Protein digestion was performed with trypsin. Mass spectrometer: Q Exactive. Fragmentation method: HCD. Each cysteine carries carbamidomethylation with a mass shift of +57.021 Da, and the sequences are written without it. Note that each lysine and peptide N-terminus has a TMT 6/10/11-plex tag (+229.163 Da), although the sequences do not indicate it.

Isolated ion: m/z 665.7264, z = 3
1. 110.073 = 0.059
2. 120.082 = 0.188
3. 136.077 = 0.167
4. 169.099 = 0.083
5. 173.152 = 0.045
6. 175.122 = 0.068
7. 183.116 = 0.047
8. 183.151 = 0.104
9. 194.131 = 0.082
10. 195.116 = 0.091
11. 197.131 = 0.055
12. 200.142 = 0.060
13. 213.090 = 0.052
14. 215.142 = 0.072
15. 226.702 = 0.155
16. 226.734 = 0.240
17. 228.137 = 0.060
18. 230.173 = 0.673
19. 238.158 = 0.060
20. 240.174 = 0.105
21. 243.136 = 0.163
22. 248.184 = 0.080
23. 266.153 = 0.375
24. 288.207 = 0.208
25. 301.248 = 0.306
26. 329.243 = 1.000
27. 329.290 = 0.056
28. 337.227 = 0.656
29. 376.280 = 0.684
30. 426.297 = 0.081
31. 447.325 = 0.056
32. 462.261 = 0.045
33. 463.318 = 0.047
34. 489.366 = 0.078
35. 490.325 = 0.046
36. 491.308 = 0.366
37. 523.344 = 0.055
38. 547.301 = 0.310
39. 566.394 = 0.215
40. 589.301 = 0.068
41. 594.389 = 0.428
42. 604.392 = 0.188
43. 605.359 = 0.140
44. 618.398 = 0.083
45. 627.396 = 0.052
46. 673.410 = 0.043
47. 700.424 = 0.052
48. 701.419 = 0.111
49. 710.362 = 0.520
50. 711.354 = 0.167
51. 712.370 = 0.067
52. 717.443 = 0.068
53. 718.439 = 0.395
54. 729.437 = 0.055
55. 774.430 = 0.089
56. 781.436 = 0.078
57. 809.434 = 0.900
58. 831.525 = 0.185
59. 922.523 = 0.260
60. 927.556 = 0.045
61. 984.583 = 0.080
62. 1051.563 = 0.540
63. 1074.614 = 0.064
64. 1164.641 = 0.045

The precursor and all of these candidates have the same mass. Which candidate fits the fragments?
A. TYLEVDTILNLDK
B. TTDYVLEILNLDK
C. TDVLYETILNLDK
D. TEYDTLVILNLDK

Answer: B

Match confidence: 0.99
Peak labels:
| m/z | ion |
|---|---|
| 136.077 | immonium Y |
| 230.173 | tag ion |
| 376.280 | y1 |
| 491.308 | y2 |
| 547.301 | b3 |
| 604.392 | y3 |
| 700.424 | y4-H2O |
| 701.419 | y4-NH3 |
| 710.362 | b4 |
| 711.354 | b4 M+1 |
| 712.370 | b4 M+2 |
| 718.439 | y4 |
| 781.436 | a5 |
| 809.434 | b5 |
| 831.525 | y5 |
| 922.523 | b6 |
| 1051.563 | b7 |
| 1164.641 | b8 |